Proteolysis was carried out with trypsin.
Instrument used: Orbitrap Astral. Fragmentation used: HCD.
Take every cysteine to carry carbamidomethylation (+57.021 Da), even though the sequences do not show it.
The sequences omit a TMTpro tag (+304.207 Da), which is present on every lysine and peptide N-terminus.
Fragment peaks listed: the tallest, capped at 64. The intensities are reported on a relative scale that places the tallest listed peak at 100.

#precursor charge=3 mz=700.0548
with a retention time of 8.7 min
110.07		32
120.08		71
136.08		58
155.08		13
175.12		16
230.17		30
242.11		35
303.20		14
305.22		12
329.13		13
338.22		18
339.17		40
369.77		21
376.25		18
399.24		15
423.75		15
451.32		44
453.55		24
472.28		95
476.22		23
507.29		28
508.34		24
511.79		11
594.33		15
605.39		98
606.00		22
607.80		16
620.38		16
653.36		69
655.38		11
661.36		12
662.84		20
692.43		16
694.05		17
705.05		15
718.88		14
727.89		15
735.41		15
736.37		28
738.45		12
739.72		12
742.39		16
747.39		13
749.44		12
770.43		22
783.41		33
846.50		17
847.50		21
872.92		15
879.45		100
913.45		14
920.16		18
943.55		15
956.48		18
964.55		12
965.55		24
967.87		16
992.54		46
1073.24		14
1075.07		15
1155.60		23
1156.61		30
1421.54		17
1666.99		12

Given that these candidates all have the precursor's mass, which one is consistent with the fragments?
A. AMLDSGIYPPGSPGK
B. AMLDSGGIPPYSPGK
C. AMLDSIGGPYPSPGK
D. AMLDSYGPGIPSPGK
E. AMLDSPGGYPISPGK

A, namely AMLDSGIYPPGSPGK. Matched b and y ions: 17 for A, 10 for B, 10 for C, 9 for D and 9 for E.

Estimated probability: 99%
Matched peaks: 136.08 (imm Y); 155.08 (internal PG); 242.11 (internal PGS); 303.20 (y3²⁺); 305.22 (tag ion); 339.17 (internal PPGS); 376.25 (b1); 423.75 (y6²⁺); 451.32 (y1); 472.28 (y7²⁺); 507.29 (b2); 508.34 (y2); 605.39 (y3); 620.38 (b3); 692.43 (y4); 694.05 (prec-H2O³⁺); 735.41 (b4); 749.44 (y5); 846.50 (y6); 879.45 (b6); 943.55 (y7); 992.54 (b7); 1155.60 (b8); 1156.61 (b8 isotope)